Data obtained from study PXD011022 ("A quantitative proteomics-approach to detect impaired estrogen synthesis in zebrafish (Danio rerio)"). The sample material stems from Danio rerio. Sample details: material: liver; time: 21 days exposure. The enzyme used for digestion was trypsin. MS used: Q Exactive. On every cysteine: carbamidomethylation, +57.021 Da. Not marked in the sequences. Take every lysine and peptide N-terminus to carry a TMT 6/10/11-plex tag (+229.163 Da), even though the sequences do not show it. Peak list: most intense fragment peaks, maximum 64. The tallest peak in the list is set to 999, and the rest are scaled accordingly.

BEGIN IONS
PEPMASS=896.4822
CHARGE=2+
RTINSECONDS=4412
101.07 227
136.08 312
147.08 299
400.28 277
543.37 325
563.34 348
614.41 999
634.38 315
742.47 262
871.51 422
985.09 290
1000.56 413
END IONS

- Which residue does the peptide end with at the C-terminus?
  Q (glutamine).

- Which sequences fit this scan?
  SILAQEEQIYQLQ [99%]

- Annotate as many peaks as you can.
  imm Q: 101.07
imm Y: 136.08
y1: 147.08
b3: 543.37
b4: 614.41
b5: 742.47
b6: 871.51
b7: 1000.56

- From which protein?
  Fgg protein (fgg, Q7ZVG7), residues 119 to 131.

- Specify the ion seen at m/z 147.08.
  m/z 147.08 is due to y1, that is, the last residue (Q), charge 1+.

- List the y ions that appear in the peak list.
  y1.